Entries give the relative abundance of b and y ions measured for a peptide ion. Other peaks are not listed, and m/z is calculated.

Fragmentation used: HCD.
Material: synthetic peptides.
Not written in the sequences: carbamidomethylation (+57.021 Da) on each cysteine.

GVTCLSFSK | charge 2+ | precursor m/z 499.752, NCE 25
"147.113","50"[y1] "157.097","310"[b2] "234.145","80"[y2]
"258.145","100"[b3] "371.184","50"[y6++] "381.213","80"[y3]
"418.175","20"[b4] "421.707","1000"[y7++] "468.245","230"[y4]
"471.242","20"[y8++] "531.260","30"[b5] "581.329","290"[y5]
"741.360","360"[y6] "842.408","1000"[y7]

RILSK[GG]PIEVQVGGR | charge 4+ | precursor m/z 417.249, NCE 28
"175.119","100"[y1] "194.619","50"[y4++] "232.140","80"[y2]
"258.648","30"[y5++] "270.192","100"[b2] "289.162","980"[y3]
"308.182","10"[y6++] "356.727","70"[b5++] "383.277","240"[b3]
"388.230","1000"[y4] "405.253","90"[b6++] "461.795","190"[b7++]
"470.309","140"[b4] "477.772","200"[y9++] "516.289","320"[y5]
"526.317","400"[b8++] "575.851","250"[b9++] "615.357","100"[y6]
"639.880","90"[b10++] "712.446","240"[b5] "744.400","200"[y7]
"857.484","50"[y8] "954.537","30"[y9] "1051.626","60"[b8]
"1150.694","10"[b9]

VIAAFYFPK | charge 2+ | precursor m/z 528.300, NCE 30
"147.113","190"[y1] "213.160","300"[b2] "244.166","320"[y2]
"284.197","80"[b3] "355.234","20"[b4] "391.234","160"[y3]
"554.297","90"[y4] "701.366","130"[y5] "772.403","210"[y6]
"843.440","1000"[y7] "956.524","110"[y8]

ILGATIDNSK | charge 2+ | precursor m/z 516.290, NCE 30
"147.113","50"[y1] "227.175","370"[b2] "234.145","70"[y2]
"348.188","180"[y3] "459.748","30"[y9++] "805.405","1000"[y8]
"918.489","260"[y9]

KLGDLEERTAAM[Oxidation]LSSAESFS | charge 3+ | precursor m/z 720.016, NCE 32
"106.050","260"[y1] "242.186","130"[b2] "253.118","1000"[y2]
"299.208","40"[b3] "340.150","110"[y3] "414.235","260"[b4]
"469.193","20"[y4] "471.256","10"[b8++] "521.780","10"[b9++]
"527.319","40"[b5] "592.817","280"[b11++] "656.361","80"[b6]
"666.335","920"[b12++] "722.877","680"[b13++] "766.393","590"[b14++]
"785.404","30"[b7] "809.909","450"[b15++] "845.427","560"[b16++]
"909.949","590"[b17++] "941.505","30"[b8] "953.465","450"[b18++]
"1113.590","40"[b10] "1184.627","50"[b11] "1331.662","10"[b12]

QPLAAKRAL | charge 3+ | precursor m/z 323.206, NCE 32
"132.102","60"[y1] "203.139","40"[y2] "244.171","70"[y4++]
"279.690","400"[y5++] "315.208","460"[y6++] "359.240","510"[y3]
"371.750","100"[y7++] "383.240","120"[b7++] "418.759","270"[b8++]
"420.277","20"[y8++] "487.335","970"[y4] "558.372","1000"[y5]
"629.409","890"[y6] "742.493","210"[y7]

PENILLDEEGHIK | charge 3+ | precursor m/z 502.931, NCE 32
"147.113","200"[y1] "227.103","180"[b2] "227.642","30"[y4++]
"260.197","160"[y2] "292.164","30"[y5++] "341.146","150"[b3]
"356.685","30"[y6++] "397.256","70"[y3] "414.198","130"[y7++]
"454.230","200"[b4] "454.277","280"[y4] "470.740","60"[y8++]
"567.314","130"[b5] "583.320","430"[y5] "624.299","10"[b11++]
"712.362","470"[y6] "827.389","1000"[y7] "940.473","280"[y8]
"1053.557","70"[y9]

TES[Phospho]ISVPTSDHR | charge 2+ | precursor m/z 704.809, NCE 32
"175.119","60"[y1] "231.098","70"[b2] "312.178","240"[y2]
"356.672","40"[y6++] "398.096","40"[b3] "514.237","20"[y4]
"598.212","10"[b5] "615.284","20"[y5] "712.337","1000"[y6]
"811.406","130"[y7] "898.438","340"[y8] "1011.522","40"[y9]
"1178.520","20"[y10]